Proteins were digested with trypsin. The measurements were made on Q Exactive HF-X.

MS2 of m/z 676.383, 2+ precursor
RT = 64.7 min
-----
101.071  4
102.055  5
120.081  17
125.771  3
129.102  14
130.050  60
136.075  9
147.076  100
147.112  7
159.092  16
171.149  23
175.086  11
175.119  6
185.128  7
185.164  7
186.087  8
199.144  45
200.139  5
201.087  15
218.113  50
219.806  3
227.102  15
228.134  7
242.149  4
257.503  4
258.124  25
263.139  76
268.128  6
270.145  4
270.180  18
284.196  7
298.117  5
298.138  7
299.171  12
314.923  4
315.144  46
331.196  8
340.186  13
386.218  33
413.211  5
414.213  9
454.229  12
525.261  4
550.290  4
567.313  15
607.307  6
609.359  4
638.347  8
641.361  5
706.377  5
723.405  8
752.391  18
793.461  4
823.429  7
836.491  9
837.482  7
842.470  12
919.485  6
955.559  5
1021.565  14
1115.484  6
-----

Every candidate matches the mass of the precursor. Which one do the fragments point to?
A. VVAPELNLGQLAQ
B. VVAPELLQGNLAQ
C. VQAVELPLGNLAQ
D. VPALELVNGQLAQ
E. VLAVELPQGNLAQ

The answer is A. Count the b and y ions that match: 9 for A, 7 for B, 6 for C, 6 for D and 5 for E.

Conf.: secure, 99%
Assignments: y_1 147.076; y_2 218.113; y_3 331.196; b_2 199.144; b_3 270.180; b_6 609.359; b_7 723.405; b_8 836.491; b_10 1021.565; y_1-NH3 130.050; y_2-NH3 201.087; b_7-NH3 706.377; a_2 171.149; LA internal 185.128; GQ internal 186.087; LN-CO internal 200.139; PE internal 227.102; LN internal 228.134; QL internal 242.149; APE internal 298.138; LGQ internal 299.171; PEL internal 340.186; NLGQ internal 413.211; PELN internal 454.229; PELNL internal 567.313; imm(Q) 101.071; imm(E) 102.055